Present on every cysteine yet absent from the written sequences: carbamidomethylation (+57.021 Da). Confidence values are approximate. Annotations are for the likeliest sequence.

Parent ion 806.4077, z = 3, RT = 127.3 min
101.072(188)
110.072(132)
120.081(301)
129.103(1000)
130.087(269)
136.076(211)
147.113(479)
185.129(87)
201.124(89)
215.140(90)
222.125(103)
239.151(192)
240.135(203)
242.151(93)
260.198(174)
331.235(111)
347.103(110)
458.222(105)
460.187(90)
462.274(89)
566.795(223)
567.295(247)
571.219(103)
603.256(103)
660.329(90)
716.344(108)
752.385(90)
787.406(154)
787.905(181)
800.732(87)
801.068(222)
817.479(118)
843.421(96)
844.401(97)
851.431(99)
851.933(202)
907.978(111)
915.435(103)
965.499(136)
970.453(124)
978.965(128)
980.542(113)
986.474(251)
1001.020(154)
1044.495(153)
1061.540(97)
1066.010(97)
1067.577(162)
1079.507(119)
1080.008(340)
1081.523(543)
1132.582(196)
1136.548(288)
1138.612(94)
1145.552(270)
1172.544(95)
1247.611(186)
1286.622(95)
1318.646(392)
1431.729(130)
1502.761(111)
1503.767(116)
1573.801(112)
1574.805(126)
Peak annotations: 147.11 [y1 +K]; 260.20 [y2 +L]; 331.24 [y3 +A]; 462.27 [y4 +M]; 1061.54 [y9]; 1132.58 [y10 +A]; 566.80 [y10(2+)]; 1247.61 [y11 +D]; 1318.65 [y12 +A]; 1431.73 [y13 +I]; 1502.76 [y14 +A]; 1573.80 [y15 +A]; 787.41 [y15(2+)]; 851.43 [y16(2+) +Q]; 907.98 [y17(2+) +L]; 965.50 [y18(2+) +N(deam)]; 603.26 [b5]; 716.34 [b6 +L]; 844.40 [b7 +Q]; 915.44 [b8 +A]; 458.22 [b8(2+)]; 986.47 [b9 +A]; 1079.51 [b20(2+)]; 129.10 [y1-H2O]; 130.09 [y1-NH3]; 1136.55 [y21-NH3(2+)]; 239.15 [b2-H2O]; 240.14 [b2-NH3]; 800.73 [prec-NH3(3+)]; 185.13 [internal AI]; 242.15 [internal LQ]; 347.10 [internal CAN(deam)]; 460.19 [internal CAN(deam)L]; 101.07 [immonium Q]; 567.30 [y10(2+) iso1]; 787.91 [y15(2+) iso1]; 801.07 [prec-NH3(3+) iso1]; 851.93 [y16(2+) iso1]; 1503.77 [y14 iso1]; 1574.81 [y15 iso1]
Peptide matches:
  KQCAN(deam)LQAAIADAEQRGEMALK [0.98]
Modifications: deamidation on N5
Bond coverage: 14 of 21
Neutral mass: 2416.201 Da
Residues the ladder does not order: K1-A4, E14-E18

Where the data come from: The sample was taken from Homo sapiens. Sample conditions: material: stimulated saliva; extract: LysC and trypsin digest; method: nano-LC C18 reversed phase, Q Exactive HF, top12 DDA HCD. Protease: trypsin. Precursor fragmentation: HCD.